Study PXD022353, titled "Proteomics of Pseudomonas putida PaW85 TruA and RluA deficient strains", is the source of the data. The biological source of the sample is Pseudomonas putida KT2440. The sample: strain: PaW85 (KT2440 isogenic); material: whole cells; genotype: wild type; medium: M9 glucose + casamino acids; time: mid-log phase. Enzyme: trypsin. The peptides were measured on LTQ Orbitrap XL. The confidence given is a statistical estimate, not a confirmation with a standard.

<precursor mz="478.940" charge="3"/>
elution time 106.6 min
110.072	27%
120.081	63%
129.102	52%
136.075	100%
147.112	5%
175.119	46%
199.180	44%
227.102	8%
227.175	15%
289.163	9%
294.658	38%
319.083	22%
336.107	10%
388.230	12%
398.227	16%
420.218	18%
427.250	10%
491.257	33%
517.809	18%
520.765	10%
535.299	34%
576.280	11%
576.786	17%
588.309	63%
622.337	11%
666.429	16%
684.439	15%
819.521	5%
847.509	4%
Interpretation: VRLTITYPASTGR (confidence 90%)
Mods: none | Calculated mass: 1433.7991 Da | Intensity explained: 56% | Cleavages seen: 5 of 12 | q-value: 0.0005 | Protein match: Peroxidase (PP_0235, Q88R98) | Protein positions: 133-145 | Order not fixed by the main ion series: V1-T6, S10-G12
Fragment annotation: b2-NH3 2+ (120.081), Y immonium (136.075), y1 (175.119), y6 2+ (294.658), y4 (420.218), y5 (491.257), y6 (588.309), b12-NH3 2+ (622.337), b6-H2O (666.429), b6 (684.439), b7 (847.509)